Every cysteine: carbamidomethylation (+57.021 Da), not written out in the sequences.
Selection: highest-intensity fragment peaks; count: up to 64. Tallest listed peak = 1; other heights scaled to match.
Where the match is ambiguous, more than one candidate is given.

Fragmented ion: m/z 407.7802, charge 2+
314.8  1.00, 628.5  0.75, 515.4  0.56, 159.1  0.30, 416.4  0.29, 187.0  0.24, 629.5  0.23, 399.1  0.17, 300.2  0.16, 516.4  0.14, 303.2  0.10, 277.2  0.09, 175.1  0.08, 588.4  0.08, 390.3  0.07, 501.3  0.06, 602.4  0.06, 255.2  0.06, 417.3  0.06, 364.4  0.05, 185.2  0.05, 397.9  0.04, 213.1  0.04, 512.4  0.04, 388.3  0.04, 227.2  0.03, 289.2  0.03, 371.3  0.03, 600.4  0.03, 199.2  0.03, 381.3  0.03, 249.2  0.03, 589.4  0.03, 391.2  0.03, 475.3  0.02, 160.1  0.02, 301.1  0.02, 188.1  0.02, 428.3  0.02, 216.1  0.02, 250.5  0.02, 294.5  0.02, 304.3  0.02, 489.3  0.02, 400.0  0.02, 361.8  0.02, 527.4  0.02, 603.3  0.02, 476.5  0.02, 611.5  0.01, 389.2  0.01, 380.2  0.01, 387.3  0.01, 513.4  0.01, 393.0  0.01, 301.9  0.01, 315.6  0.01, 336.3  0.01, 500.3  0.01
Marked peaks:
159.1	a2
175.1	y1
187.0	b2
300.2	b3
303.2	y2
314.8	y5^2+
371.3	a4
381.3	b4-H2O
416.4	y3
417.3	y3 M+1
512.4	b5
513.4	b5 M+1
515.4	y4
516.4	y4 M+1
628.5	y5
629.5	y5 M+1
Putative peptide: SVIVLKR (0.99)
Mods: none | Molecular formula: C37H71N11O9 | Monoisotopic mass: 813.5436 Da | Error: +2.7 ppm | Intensity explained: 74% | Bonds covered: 5 of 6 | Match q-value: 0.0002

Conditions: This sample is of Mycobacterium tuberculosis variant bovis BCG origin. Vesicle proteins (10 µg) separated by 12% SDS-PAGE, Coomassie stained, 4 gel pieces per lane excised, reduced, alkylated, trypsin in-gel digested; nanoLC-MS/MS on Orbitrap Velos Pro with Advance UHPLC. Sample conditions: strain: BCG; material: membrane vesicles; extract: SDS-PAGE in-gel tryptic digest. The protease here was trypsin. Instrument used: LTQ Orbitrap Velos Pro. Fragment m/z values are accurate only to about 0.5.